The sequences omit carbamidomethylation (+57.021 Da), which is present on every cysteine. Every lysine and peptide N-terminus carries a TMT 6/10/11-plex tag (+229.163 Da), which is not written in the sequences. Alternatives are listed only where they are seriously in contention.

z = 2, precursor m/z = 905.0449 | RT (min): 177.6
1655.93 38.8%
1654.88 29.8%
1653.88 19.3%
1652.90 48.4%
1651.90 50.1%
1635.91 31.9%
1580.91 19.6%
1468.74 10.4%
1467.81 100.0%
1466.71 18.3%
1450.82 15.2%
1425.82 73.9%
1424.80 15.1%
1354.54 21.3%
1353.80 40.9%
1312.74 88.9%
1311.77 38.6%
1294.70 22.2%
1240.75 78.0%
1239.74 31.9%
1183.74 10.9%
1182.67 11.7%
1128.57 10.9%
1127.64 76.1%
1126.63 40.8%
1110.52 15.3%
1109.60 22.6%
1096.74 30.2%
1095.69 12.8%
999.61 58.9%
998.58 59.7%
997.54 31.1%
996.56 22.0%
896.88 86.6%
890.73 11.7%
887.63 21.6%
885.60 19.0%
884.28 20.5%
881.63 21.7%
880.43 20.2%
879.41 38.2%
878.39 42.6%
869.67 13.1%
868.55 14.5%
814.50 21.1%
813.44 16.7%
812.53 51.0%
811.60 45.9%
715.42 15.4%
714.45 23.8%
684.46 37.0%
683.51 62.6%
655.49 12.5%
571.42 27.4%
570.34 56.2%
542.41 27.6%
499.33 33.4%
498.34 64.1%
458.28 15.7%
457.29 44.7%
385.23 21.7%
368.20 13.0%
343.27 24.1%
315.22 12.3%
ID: LNLLQGQVSELPLR (near certain)
Mods: only the fixed ones; Mass error: +1.6 ppm; Bond coverage: 11 of 13; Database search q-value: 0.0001; Taxon: Homo sapiens
What each peak is:
385.23 → y3
498.34 → y4
714.45 → y6
998.58 → y9
1126.63 → y10
1239.74 → y11
1466.71 → y13
343.27 → b1
457.29 → b2
570.34 → b3
683.51 → b4
811.60 → b5
868.55 → b6
996.56 → b7
1095.69 → b8
1182.67 → b9
1311.77 → b10
1424.80 → b11
368.20 → y3-NH3
1109.60 → y10-NH3
1294.70 → b10-NH3
315.22 → a1
542.41 → a3
655.49 → a4
896.88 → precursor-NH3 2+
458.28 → b2 isotope
571.42 → b3 isotope
1110.52 → y10-NH3 isotope
1183.74 → b9 isotope

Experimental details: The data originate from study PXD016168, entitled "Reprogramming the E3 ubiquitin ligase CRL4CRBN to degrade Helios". The sample was taken from Homo sapiens. Cleaved with trypsin. Spectra from Orbitrap Fusion Lumos, fragmentation method CID. Low-resolution MS/MS; allow 0.5 m/z on fragment masses.